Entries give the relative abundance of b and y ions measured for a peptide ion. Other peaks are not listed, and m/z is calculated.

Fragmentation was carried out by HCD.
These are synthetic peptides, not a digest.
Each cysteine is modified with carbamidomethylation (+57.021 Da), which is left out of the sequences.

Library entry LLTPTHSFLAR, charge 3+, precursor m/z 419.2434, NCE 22
175.1190 22 y1
227.1754 153 b2
246.1561 9 y2
297.1739 4 y5++
328.2231 25 b3
359.2401 15 y3
365.7034 54 y6++
416.2272 74 y7++
464.7536 365 y8++
515.2775 999 y9++
571.8195 229 y10++
593.3406 63 y5
730.3995 35 y6
831.4471 31 y7
928.4999 22 y8

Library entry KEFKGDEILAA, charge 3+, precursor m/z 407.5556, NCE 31
161.0921 746 y2
353.1819 182 b6++
405.2133 216 b3
417.7032 292 b7++
474.2453 260 b8++
533.3082 138 b4
705.3566 202 b6
834.3992 745 b7
947.4833 999 b8

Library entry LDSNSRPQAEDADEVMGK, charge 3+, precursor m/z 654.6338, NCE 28
147.1128 12 y1
204.1343 75 y2
229.1183 271 b2
316.1503 27 b3
335.1747 80 y3
337.1668 6 b6++
375.1786 3 y7++
434.2432 30 y4
449.7225 13 b8++
485.2411 14 b9++
497.2133 5 y9++
549.7623 7 b10++
563.2858 42 y5
607.2758 12 b11++
642.7944 6 b12++
645.2875 60 y12++
673.3264 39 b6
678.3127 47 y6
700.3079 15 b13++
723.3381 50 y13++
749.3498 59 y7
764.8292 5 b14++
766.8541 179 y14++
823.8755 146 y15++
864.3768 102 y8
867.3916 999 y16++
898.4377 13 b8
908.3943 7 b17++
924.9051 628 y17++
969.4749 7 b9
993.4194 36 y9
1064.4564 29 y10
1098.5175 4 b10
1289.5677 17 y12
1399.6084 12 b13

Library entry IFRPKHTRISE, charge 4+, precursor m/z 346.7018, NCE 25
148.0604 60 y1
209.1341 6 b3++
235.0925 25 y2
260.4940 3 b6+++
261.1598 4 b2
321.7079 6 b5++
346.2103 49 b8+++
348.1765 1 y3
371.6957 124 y6++
375.2159 139 y9+++
383.9050 16 b9+++
390.2374 6 b6++
412.9156 173 b10+++
417.2609 5 b3
424.2387 999 y10+++
435.7432 3 y7++
440.7612 2 b7++
484.2696 18 y8++
504.2776 14 y4
518.8118 19 b8++
562.3202 51 y9++
575.3538 2 b9++
605.3253 68 y5
642.4086 10 b5
742.3842 16 y6

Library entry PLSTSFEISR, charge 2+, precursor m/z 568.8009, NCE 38
175.1190 398 y1
211.1441 469 b2
262.1510 61 y2
298.1761 83 b3
326.1767 43 y5++
375.2350 105 y3
504.2776 37 y4
651.3461 120 y5
738.3781 198 y6
839.4258 186 y7
926.4578 999 y8
1039.5419 361 y9

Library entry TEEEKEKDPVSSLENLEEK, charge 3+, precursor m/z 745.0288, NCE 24
147.1128 74 y1
203.1026 190 y3++
231.0975 378 b2
276.1554 201 y2
360.1401 93 b3
405.1980 40 y3
489.1827 82 b4
495.2247 265 b8++
518.2820 63 y4
524.7615 28 y9++
543.7511 71 b9++
593.2853 701 b10++
617.2777 26 b5
622.8221 632 y11++
632.3250 109 y5
636.8013 195 b11++
680.3174 117 b12++
736.8594 290 b13++
746.3203 60 b6
761.3676 281 y6
801.3807 109 b14++
808.9043 105 y14++
858.4022 60 b15++
872.9518 68 y15++
874.4517 145 y7
914.9442 75 b16++
937.4731 138 y16++
961.4836 322 y8
979.4655 151 b17++
989.4422 351 b8
1001.9944 244 y17++
1043.9868 66 b18++
1048.5157 999 y9
1147.5841 39 y10
1185.5634 25 b10
1244.6368 150 y11
1359.6638 26 y12